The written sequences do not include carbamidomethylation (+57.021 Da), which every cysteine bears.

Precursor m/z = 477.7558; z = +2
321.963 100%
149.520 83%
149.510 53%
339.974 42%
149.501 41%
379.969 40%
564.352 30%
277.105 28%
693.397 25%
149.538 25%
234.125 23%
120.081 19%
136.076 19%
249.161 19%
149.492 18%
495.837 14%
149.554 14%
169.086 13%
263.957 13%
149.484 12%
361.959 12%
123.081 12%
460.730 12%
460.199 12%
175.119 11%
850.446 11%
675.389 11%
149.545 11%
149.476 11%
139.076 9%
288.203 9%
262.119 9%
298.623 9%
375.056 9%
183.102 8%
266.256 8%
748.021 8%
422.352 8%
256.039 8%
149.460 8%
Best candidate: NFEYILR
Estimated probability: 95%
Lower-ranked matches: nothing close
Modifications: none | Theoretical neutral mass: 953.4971 Da | Bonds covered: 4 of 6 | Precursor neutral mass: 953.497 Da
What each peak is:
imm. F: 120.081
imm. Y: 136.076
y1: 175.119
a2: 234.125
b2: 262.119
y2: 288.203
y4: 564.352
y5-H2O: 675.389
y5: 693.397

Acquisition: The sample analysed here came from Plasmodium berghei ANKA. Experimental condition: strain: ANKA. The protein sample was treated with trypsin for digestion. Acquired on Orbitrap Fusion Lumos.